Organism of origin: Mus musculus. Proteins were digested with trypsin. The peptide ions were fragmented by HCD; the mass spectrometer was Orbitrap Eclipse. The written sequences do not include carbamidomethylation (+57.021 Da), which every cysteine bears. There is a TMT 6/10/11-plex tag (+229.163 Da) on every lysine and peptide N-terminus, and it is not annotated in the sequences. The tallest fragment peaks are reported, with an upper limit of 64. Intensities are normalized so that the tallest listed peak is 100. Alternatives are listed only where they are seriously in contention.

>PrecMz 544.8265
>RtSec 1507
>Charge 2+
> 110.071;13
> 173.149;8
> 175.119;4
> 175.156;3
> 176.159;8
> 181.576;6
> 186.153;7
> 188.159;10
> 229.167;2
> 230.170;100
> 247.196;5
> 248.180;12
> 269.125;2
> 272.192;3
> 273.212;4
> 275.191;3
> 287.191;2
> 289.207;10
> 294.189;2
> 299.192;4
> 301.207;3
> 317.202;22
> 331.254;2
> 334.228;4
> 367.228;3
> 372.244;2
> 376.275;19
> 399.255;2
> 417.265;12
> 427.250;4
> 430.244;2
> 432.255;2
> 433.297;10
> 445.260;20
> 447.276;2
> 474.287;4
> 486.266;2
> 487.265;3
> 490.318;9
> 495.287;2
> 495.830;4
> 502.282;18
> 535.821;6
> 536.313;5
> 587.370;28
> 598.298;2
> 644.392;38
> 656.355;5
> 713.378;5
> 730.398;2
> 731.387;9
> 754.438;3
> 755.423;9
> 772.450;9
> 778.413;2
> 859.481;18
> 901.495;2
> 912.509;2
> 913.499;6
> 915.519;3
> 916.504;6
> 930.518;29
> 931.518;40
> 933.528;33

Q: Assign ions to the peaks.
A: intact tag (230.170), int. GPGG (269.125), a1 (289.207), y4^2 (294.189), b1 (317.202), y1 (376.275), a2 (417.265), b2-H2O (427.250), y2 (433.297), b2 (445.260), a3 (474.287), y3 (490.318), b3 (502.282), p-H2O^2 (535.821), p-NH3^2 (536.313), y4 (587.370), y5 (644.392), b5 (656.355), b6 (713.378), y6-NH3 (755.423), y6 (772.450)

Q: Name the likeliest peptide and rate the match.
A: SQGPGGK [very high]

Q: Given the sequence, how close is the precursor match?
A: Against the calculated m/z of 544.8269, the error is -0.6 ppm.

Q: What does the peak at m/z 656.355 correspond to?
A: The ion observed at m/z 656.355 is b5. It represents the first 5 residues (SQGPG), charge 1+.

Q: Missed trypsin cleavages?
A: Missed sites: 0.